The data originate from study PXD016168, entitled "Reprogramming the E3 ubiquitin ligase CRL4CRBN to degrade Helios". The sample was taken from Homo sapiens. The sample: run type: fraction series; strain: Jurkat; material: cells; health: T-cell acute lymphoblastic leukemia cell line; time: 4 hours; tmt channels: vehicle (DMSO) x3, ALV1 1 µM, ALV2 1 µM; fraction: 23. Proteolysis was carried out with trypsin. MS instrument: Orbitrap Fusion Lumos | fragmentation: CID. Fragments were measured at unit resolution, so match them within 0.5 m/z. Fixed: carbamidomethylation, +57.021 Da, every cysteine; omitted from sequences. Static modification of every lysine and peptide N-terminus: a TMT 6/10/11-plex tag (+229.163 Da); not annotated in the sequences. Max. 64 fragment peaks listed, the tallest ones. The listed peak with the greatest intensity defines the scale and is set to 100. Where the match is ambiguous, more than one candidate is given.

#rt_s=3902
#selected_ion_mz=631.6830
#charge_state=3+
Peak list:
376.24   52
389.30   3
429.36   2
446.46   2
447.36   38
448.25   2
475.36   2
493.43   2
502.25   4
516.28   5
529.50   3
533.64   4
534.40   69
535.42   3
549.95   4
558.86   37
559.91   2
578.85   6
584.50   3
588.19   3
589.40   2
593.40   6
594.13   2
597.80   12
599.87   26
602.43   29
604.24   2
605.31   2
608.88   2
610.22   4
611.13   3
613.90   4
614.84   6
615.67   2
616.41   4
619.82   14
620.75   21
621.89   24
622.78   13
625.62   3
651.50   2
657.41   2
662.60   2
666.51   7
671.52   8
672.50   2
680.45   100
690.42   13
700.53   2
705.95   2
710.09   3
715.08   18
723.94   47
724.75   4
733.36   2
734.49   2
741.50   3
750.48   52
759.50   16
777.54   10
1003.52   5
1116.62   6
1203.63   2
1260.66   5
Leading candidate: GIETDGSNLSGVSAK
Reliability: confident
Runners-up: n/a
Elemental formula: C74[13C]8H139N19[15N]2O29 | Monoisotopic mass: 1892.0257 Da | Cleavages seen: 8 of 14 | Source protein: Suppressor of fused homolog (SUFU, Q9UMX1) | Taxon: Homo sapiens | Precursor neutral mass: 1892.027 Da
Fragment ions: 376.24 [y1 +K]; 447.36 [y2 +A]; 534.40 [y3 +S]; 690.42 [y5 +GV]; 777.54 [y6 +S]; 389.30 [y6^2]; 529.50 [b3 +GIE]; 1003.52 [b8]; 502.25 [b8^2]; 1116.62 [b9 +L]; 558.86 [b9^2]; 1203.63 [b10 +S]; 1260.66 [b11 +G]; 680.45 [b12^2 +V]; 723.94 [b13^2 +S]; 516.28 [y3-H2O]; 616.41 [y4-NH3]; 493.43 [b8-H2O^2]; 549.95 [b9-H2O^2]; 593.40 [b10-H2O^2]; 621.89 [b11-H2O^2]; 671.52 [b12-H2O^2]; 715.08 [b13-H2O^2]; 750.48 [b14-H2O^2]; 602.43 [b10^2 or a4]; 759.50 [b14^2 or y6-H2O]; 448.25 [y2 M+1]; 535.42 [y3 M+1]